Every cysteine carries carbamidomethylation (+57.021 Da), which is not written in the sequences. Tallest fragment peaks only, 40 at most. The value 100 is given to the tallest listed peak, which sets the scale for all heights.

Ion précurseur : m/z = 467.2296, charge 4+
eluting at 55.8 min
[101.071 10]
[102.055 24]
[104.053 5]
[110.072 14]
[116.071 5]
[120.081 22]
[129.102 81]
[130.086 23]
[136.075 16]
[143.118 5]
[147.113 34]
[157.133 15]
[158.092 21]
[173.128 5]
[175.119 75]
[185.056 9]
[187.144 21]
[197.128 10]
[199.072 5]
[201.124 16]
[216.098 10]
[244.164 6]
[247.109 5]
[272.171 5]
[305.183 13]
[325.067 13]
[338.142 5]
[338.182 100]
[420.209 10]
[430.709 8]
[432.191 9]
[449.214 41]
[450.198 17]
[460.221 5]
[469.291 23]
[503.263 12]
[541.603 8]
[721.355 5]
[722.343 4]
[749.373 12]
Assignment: NEDLKQM[Oxidation]LESNKDSAK
P(correct): 90%
PTMs: oxidation on M7 | Monoisotopic mass: 1864.8837 Da | Bonds covered: 6 of 15 | Species: Homo sapiens | Precursor neutral mass: 1864.889 Da | Residues the ladder does not order: N1-E2, L4-E9, S10-K12, S14-A15
Peak identities:
147.113 → y1
305.183 → y3
420.209 → y4
749.373 → y7
503.263 → y13+++
541.603 → y14+++
129.102 → y1-H2O
130.086 → y1-NH3
201.124 → y2-NH3
430.709 → y8-H2O++
216.098 → a2
101.071 → imm(Q)
102.055 → imm(E)
104.053 → imm(M)

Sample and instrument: Sample: Homo sapiens. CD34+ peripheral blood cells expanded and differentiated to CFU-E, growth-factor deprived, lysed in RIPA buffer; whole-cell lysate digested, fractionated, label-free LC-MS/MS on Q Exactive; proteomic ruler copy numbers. The sample: strain: primary erythroid progenitor (CFU-E) cells; material: whole cell lysate; clinical group: healthy donor; treatment: unstimulated, growth factor deprived; method: label-free LC-MS/MS, Q Exactive. Protein digestion was performed with trypsin. Spectra were acquired by HCD fragmentation.